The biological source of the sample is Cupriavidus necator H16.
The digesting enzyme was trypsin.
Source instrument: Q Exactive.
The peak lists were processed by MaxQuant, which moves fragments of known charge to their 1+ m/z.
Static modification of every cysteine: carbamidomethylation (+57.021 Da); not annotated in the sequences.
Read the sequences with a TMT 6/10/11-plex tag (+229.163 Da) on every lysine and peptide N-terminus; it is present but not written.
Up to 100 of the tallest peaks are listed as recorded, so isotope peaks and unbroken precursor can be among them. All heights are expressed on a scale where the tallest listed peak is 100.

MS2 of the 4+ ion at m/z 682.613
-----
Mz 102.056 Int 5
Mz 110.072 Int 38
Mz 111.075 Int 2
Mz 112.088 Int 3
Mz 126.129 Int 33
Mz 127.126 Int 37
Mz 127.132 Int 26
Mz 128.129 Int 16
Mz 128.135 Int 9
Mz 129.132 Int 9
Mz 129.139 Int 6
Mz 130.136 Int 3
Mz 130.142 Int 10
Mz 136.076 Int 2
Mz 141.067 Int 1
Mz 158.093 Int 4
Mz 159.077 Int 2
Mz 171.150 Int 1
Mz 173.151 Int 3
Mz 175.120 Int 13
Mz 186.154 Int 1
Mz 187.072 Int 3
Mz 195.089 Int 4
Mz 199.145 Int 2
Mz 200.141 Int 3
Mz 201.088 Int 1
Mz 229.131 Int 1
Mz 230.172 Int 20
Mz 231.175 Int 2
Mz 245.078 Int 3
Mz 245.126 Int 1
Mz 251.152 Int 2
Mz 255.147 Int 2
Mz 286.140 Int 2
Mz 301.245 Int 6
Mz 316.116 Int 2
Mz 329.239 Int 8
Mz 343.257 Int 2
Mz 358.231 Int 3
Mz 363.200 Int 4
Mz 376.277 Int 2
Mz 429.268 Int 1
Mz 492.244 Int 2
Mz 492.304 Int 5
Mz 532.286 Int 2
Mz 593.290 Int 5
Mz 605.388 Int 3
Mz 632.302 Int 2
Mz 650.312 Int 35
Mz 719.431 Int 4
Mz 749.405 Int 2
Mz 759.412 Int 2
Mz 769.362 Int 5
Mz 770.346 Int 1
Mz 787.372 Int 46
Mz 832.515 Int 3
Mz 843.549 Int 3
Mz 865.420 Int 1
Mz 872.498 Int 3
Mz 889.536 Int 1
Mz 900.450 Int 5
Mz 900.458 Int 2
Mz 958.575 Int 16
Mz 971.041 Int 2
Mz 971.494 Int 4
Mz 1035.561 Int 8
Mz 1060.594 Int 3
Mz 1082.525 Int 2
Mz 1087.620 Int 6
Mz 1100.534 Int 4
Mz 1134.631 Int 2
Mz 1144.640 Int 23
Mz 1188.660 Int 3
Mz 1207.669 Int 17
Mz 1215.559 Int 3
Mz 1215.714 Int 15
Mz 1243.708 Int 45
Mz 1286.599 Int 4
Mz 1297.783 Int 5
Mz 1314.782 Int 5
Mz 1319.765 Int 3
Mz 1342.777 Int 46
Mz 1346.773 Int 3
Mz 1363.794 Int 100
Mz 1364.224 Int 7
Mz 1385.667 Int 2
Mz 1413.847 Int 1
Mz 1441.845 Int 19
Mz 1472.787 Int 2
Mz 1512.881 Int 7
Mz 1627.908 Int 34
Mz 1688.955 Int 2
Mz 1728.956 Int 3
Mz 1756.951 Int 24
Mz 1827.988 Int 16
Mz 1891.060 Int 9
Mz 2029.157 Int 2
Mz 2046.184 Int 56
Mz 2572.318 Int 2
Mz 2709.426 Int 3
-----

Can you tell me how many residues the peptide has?
Number of residues: 23.

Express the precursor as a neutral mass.
It comes to 2726.423 Da, via (m/z − 1.00728) × 4.

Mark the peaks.
175.120 y1 +R
363.200 y3 +TS
492.244 y4 +E
593.290 y5 +T
650.312 y6 +G
787.372 y7 +H
900.450 y8 +L
971.494 y9 +A
1100.534 y10 +E
1215.559 y11 +D
1286.599 y12 +A
1385.667 y13 +V
358.231 b2 +GA
429.268 b3 +A
843.549 b5 +GK
958.575 b6 +D
1087.620 b7 +E
1144.640 b8 +G
1243.708 b9 +V
1342.777 b10 +V
1441.845 b11 +V
1512.881 b12 +A
1627.908 b13 +D
1756.951 b14 +E
1827.988 b15 +A
971.041 b16^2 +L
158.093 y1-NH3
245.126 y2-NH3
632.302 y6-H2O
769.362 y7-H2O
770.346 y7-NH3
1082.525 y10-H2O
1215.714 a9
1314.782 a10
1413.847 a11
1728.956 a14
1364.224 precursor^2
141.067 int GT-H2O
159.077 int GT
171.150 int VV-CO
187.072 int EG
195.089 int HG
199.145 int VV
201.088 int EA
245.078 int DE
251.152 int LH
286.140 int EGV
316.116 int ADE
102.056 Imm-E
110.072 Imm-H
112.088 Imm-R-NH3
230.172 whole tag
126.129 tag reporter
127.126 tag reporter
127.132 tag reporter
128.129 tag reporter
128.135 tag reporter
129.132 tag reporter
129.139 tag reporter
130.136 tag reporter
130.142 tag reporter
111.075 Imm-H+i
231.175 whole tag+i

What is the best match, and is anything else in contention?
GAAGKDEGVVVADEALHGTETSR
Match probability: 99%

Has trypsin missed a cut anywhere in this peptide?
Total missed: 1 (after K5).

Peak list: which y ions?
y1, y3, y4, y5, y6, y7, y8, y9, y10, y11, y12 and y13.

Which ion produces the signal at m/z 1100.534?
At m/z 1100.534 the ion is y10, which denotes the last 10 residues (EALHGTETSR), charge 1+.